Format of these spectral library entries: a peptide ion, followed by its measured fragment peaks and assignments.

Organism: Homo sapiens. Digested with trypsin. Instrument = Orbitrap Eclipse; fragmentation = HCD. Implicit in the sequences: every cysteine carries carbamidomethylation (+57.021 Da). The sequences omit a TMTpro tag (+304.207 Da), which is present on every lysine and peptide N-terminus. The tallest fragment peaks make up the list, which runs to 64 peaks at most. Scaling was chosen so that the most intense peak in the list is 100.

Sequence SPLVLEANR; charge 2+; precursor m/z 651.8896
m/z: 112.5116 | I: 4
m/z: 112.5145 | I: 4
m/z: 112.5720 | I: 4
m/z: 118.6504 | I: 4
m/z: 118.6683 | I: 4
m/z: 118.6963 | I: 4
m/z: 125.3599 | I: 4
m/z: 125.3807 | I: 4
m/z: 140.5461 | I: 4
m/z: 140.5667 | I: 4
m/z: 149.1317 | I: 4
m/z: 149.2733 | I: 4
m/z: 158.0920 | I: 6 (y1-NH3)
m/z: 175.1184 | I: 26 (y1)
m/z: 181.6085 | I: 34
m/z: 181.6153 | I: 8
m/z: 183.1490 | I: 5
m/z: 211.1435 | I: 10
m/z: 222.8881 | I: 4
m/z: 230.1698 | I: 6
m/z: 236.1477 | I: 4
m/z: 243.1334 | I: 5
m/z: 245.1529 | I: 4
m/z: 255.1083 | I: 7
m/z: 272.1348 | I: 8 (y2-NH3)
m/z: 289.1613 | I: 5 (y2)
m/z: 305.2137 | I: 7 (tag ion)
m/z: 310.2119 | I: 17 (internal PLV)
m/z: 343.1717 | I: 8 (y3-NH3)
m/z: 351.7308 | I: 5
m/z: 360.1982 | I: 24 (y3)
m/z: 364.2504 | I: 9 (a1)
m/z: 392.2458 | I: 33 (b1)
m/z: 489.2408 | I: 4 (y4)
m/z: 552.3386 | I: 4 (internal PLVLE)
m/z: 574.3893 | I: 4 (a3)
m/z: 602.3256 | I: 4 (y5)
m/z: 602.3821 | I: 19 (b3)
m/z: 674.4595 | I: 5
m/z: 701.4504 | I: 19 (b4)
m/z: 702.4001 | I: 6
m/z: 702.4537 | I: 21
m/z: 814.5360 | I: 5 (b5)
m/z: 815.4819 | I: 5
m/z: 815.5385 | I: 8
m/z: 895.5065 | I: 6
m/z: 911.5308 | I: 9 (y8)
m/z: 912.5321 | I: 39
m/z: 943.5762 | I: 4 (b6)
m/z: 944.5770 | I: 6
m/z: 999.5622 | I: 7
m/z: 1071.5940 | I: 6
m/z: 1074.6060 | I: 11
m/z: 1125.6096 | I: 11
m/z: 1129.6277 | I: 10
m/z: 1130.6324 | I: 17
m/z: 1142.6340 | I: 68
m/z: 1143.6334 | I: 85
m/z: 1146.6449 | I: 66
m/z: 1147.6486 | I: 73
m/z: 1148.6522 | I: 100
m/z: 1172.6404 | I: 6
m/z: 1174.6398 | I: 8
m/z: 1176.6476 | I: 5
Assignment confidence: 99%

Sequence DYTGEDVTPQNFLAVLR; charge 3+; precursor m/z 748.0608
m/z: 110.0707 | I: 5
m/z: 115.0860 | I: 6
m/z: 120.0801 | I: 13 (imm. F)
m/z: 136.0750 | I: 9 (imm. Y)
m/z: 141.1015 | I: 6
m/z: 169.0962 | I: 5
m/z: 175.1180 | I: 18 (y1)
m/z: 181.6114 | I: 42
m/z: 187.0704 | I: 9 (internal GE)
m/z: 187.1066 | I: 5
m/z: 201.1223 | I: 6 (internal VT)
m/z: 212.1018 | I: 4
m/z: 226.1175 | I: 19 (internal PQ)
m/z: 230.1692 | I: 9
m/z: 233.1790 | I: 4
m/z: 245.0754 | I: 5 (internal ED)
m/z: 266.1489 | I: 4
m/z: 288.2017 | I: 7 (y2)
m/z: 302.0968 | I: 8 (internal GED)
m/z: 305.2130 | I: 11 (tag ion)
m/z: 316.1492 | I: 5 (internal DVT)
m/z: 333.6729 | I: 12
m/z: 340.1601 | I: 10 (internal PQN)
m/z: 362.1837 | I: 6
m/z: 376.2502 | I: 7
m/z: 387.2694 | I: 6 (y3)
m/z: 388.2861 | I: 6
m/z: 418.2968 | I: 9
m/z: 420.2397 | I: 19 (b1)
m/z: 451.3184 | I: 20
m/z: 458.3065 | I: 12 (y4)
m/z: 475.3177 | I: 4
m/z: 484.2188 | I: 4
m/z: 487.2277 | I: 6 (internal PQNF)
m/z: 489.3343 | I: 8
m/z: 520.7969 | I: 6 (y9-NH3²⁺)
m/z: 529.3092 | I: 10 (y9²⁺)
m/z: 548.3694 | I: 5
m/z: 560.3701 | I: 6
m/z: 571.3913 | I: 10 (y5)
m/z: 583.3026 | I: 18 (b2)
m/z: 593.2813 | I: 5
m/z: 593.7829 | I: 6
m/z: 600.3106 | I: 5 (internal PQNFL)
m/z: 635.3287 | I: 7
m/z: 674.4120 | I: 9
m/z: 684.3494 | I: 33 (b3)
m/z: 718.4593 | I: 12 (y6)
m/z: 741.3705 | I: 21 (b4)
m/z: 832.5008 | I: 33 (y7)
m/z: 842.4170 | I: 5 (a5)
m/z: 846.4388 | I: 4
m/z: 870.4131 | I: 12 (b5)
m/z: 895.7029 | I: 6
m/z: 943.5343 | I: 6 (y8-NH3)
m/z: 960.5584 | I: 14 (y8)
m/z: 967.4308 | I: 4 (b6-H2O)
m/z: 985.4392 | I: 87 (b6)
m/z: 1056.5106 | I: 4 (a7)
m/z: 1057.6104 | I: 100 (y9)
m/z: 1084.5078 | I: 12 (b7)
m/z: 1158.6581 | I: 14 (y10)
m/z: 1185.5543 | I: 9 (b8)
m/z: 1227.1165 | I: 4
Assignment confidence: 99%

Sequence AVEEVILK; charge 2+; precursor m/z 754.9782
m/z: 110.0706 | I: 64
m/z: 120.0800 | I: 22
m/z: 159.0907 | I: 11
m/z: 167.0917 | I: 13
m/z: 175.1178 | I: 31
m/z: 181.6096 | I: 26
m/z: 195.0864 | I: 15
m/z: 230.1688 | I: 37
m/z: 233.1789 | I: 15
m/z: 267.1074 | I: 12
m/z: 288.2015 | I: 32
m/z: 305.2129 | I: 36 (tag ion)
m/z: 324.1288 | I: 12
m/z: 348.2550 | I: 15 (a1)
m/z: 376.2496 | I: 43 (b1)
m/z: 388.2859 | I: 12
m/z: 390.3016 | I: 13
m/z: 418.2964 | I: 32
m/z: 419.2554 | I: 19
m/z: 451.3178 | I: 100 (y1)
m/z: 475.3176 | I: 21 (b2)
m/z: 490.2922 | I: 20
m/z: 514.2758 | I: 25
m/z: 528.2733 | I: 27
m/z: 545.3019 | I: 16
m/z: 564.4012 | I: 55 (y2)
m/z: 592.7942 | I: 28
m/z: 604.3597 | I: 18 (b3)
m/z: 619.3339 | I: 35
m/z: 628.3124 | I: 23
m/z: 674.3433 | I: 14
m/z: 677.4847 | I: 27 (y3)
m/z: 693.4435 | I: 9
m/z: 720.3815 | I: 11
m/z: 733.4018 | I: 39 (b4)
m/z: 748.3760 | I: 70
m/z: 775.4492 | I: 11
m/z: 776.5529 | I: 13 (y4)
m/z: 804.4749 | I: 8 (a5)
m/z: 832.4698 | I: 58 (b5)
m/z: 846.4849 | I: 22
m/z: 860.4222 | I: 33
m/z: 861.4595 | I: 20
m/z: 905.5950 | I: 9 (y5)
m/z: 918.4805 | I: 85
m/z: 945.5528 | I: 68 (b6)
m/z: 991.4600 | I: 21
m/z: 1007.4896 | I: 35
m/z: 1034.6372 | I: 11 (y6)
m/z: 1058.6371 | I: 29 (b7)
m/z: 1078.5264 | I: 67
m/z: 1091.6562 | I: 9
m/z: 1133.7041 | I: 9 (y7)
m/z: 1138.5277 | I: 10
m/z: 1189.5569 | I: 10
m/z: 1204.7427 | I: 8
m/z: 1207.5681 | I: 56
m/z: 1279.7866 | I: 9
m/z: 1344.6245 | I: 8
m/z: 1347.8119 | I: 19
m/z: 1348.8127 | I: 33
m/z: 1351.8241 | I: 23
m/z: 1353.8313 | I: 42
m/z: 1401.6481 | I: 22
Assignment confidence: 99%

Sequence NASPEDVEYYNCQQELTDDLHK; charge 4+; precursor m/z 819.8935
m/z: 136.0750 | I: 42 (imm. Y)
m/z: 181.6096 | I: 30
m/z: 187.1068 | I: 7
m/z: 199.1067 | I: 4 (internal PE-CO)
m/z: 227.1014 | I: 8 (internal PE)
m/z: 229.1171 | I: 5 (internal VE)
m/z: 240.0967 | I: 5
m/z: 265.1169 | I: 6 (internal EY-CO)
m/z: 275.0793 | I: 5 (internal NC)
m/z: 278.1123 | I: 7 (internal YN)
m/z: 289.0953 | I: 7 (internal CQ)
m/z: 293.1121 | I: 4 (internal EY)
m/z: 294.6918 | I: 11 (y2²⁺)
m/z: 299.1377 | I: 9 (internal YY-CO)
m/z: 305.2125 | I: 6 (tag ion)
m/z: 314.6893 | I: 5
m/z: 327.1322 | I: 4 (internal YY)
m/z: 342.1280 | I: 69 (internal PED)
m/z: 344.1437 | I: 4 (internal EDV)
m/z: 369.1391 | I: 5
m/z: 388.2862 | I: 6
m/z: 403.1375 | I: 5 (internal NCQ)
m/z: 419.2556 | I: 13 (b1)
m/z: 429.1596 | I: 6 (internal SPED)
m/z: 438.1417 | I: 4 (internal YNC)
m/z: 441.1963 | I: 4 (internal PEDV)
m/z: 450.7205 | I: 8
m/z: 451.3181 | I: 39 (y1)
m/z: 459.7261 | I: 17
m/z: 462.2984 | I: 4 (a2)
m/z: 490.2923 | I: 24 (b2)
m/z: 509.2598 | I: 5
m/z: 516.7839 | I: 8 (y6²⁺)
m/z: 549.3294 | I: 10 (a3)
m/z: 559.3135 | I: 15 (b3-H2O)
m/z: 570.2375 | I: 7 (internal PEDVE)
m/z: 573.3266 | I: 5 (y7²⁺)
m/z: 576.3215 | I: 4
m/z: 577.3239 | I: 100 (b3)
m/z: 588.3762 | I: 32 (y2)
m/z: 637.8467 | I: 8 (y8²⁺)
m/z: 693.3632 | I: 10 (y9-NH3²⁺)
m/z: 701.4596 | I: 16 (y3)
m/z: 701.8757 | I: 4 (y9²⁺)
m/z: 756.8994 | I: 6 (y10-H2O²⁺)
m/z: 757.3920 | I: 12 (y10-NH3²⁺)
m/z: 803.4182 | I: 14 (b5)
m/z: 816.4866 | I: 11 (y4)
m/z: 845.9199 | I: 11 (y11²⁺)
m/z: 894.4328 | I: 5 (y12-NH3²⁺)
m/z: 900.4328 | I: 4 (b6-H2O)
m/z: 902.9403 | I: 8 (y12²⁺)
m/z: 918.4439 | I: 71 (b6)
m/z: 931.5120 | I: 10 (y5)
m/z: 975.9615 | I: 5 (y13-NH3²⁺)
m/z: 984.4722 | I: 8 (y13²⁺)
m/z: 1017.5117 | I: 12 (b7)
m/z: 1032.5594 | I: 18 (y6)
m/z: 1066.5062 | I: 4
m/z: 1118.5573 | I: 4 (a8)
m/z: 1145.6431 | I: 13 (y7)
m/z: 1146.5529 | I: 32 (b8)
m/z: 1274.6862 | I: 6 (y8)
m/z: 1309.6174 | I: 5 (b9)
Assignment confidence: 99%